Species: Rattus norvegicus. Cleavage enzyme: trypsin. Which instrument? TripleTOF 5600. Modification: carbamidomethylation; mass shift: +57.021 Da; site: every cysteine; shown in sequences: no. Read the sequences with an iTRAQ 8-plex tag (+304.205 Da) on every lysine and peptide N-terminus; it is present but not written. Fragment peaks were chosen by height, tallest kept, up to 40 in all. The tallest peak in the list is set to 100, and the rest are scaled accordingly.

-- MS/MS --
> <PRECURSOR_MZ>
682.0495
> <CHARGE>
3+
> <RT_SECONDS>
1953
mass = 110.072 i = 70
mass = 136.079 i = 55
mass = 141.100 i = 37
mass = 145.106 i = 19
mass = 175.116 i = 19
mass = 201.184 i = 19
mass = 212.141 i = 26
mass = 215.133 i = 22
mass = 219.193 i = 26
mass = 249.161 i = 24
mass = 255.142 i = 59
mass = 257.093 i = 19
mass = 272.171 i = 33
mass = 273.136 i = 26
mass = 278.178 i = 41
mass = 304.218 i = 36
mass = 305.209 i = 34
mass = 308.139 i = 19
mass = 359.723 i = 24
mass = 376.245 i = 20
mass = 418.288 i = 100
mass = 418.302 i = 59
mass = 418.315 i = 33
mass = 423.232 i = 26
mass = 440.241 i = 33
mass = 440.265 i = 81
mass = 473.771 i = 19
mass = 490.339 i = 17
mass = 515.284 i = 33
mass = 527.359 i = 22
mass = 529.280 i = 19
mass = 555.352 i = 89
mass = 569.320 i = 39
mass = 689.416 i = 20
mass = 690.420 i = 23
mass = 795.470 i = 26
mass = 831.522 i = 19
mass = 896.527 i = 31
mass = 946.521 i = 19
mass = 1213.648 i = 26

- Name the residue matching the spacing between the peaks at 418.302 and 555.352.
  The gap amounts to 137.050; the matching residue is histidine (H) at residue mass 137.059.

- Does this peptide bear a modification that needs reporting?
  Nope.

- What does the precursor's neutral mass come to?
  2043.127 Da. Working: subtract the proton mass 1.00728 from the m/z, then multiply by 3.

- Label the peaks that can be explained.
  555.352 = b2, 440.265 = y4, 110.072 = imm(H), 255.142 = y2-NH3, 418.302 = b1, 278.178 = b2^2, 305.209 = cleaved tag, 515.284 = b6-H2O^2, 272.171 = y2, 896.527 = y8, 1213.648 = y11, 795.470 = y7, 423.232 = y4-NH3, 690.420 = a3, 527.359 = a2, 175.116 = y1, 473.771 = b5^2, 946.521 = b5

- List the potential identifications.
  IHYLDTTTLIEPAPR
Posterior probability: 0.99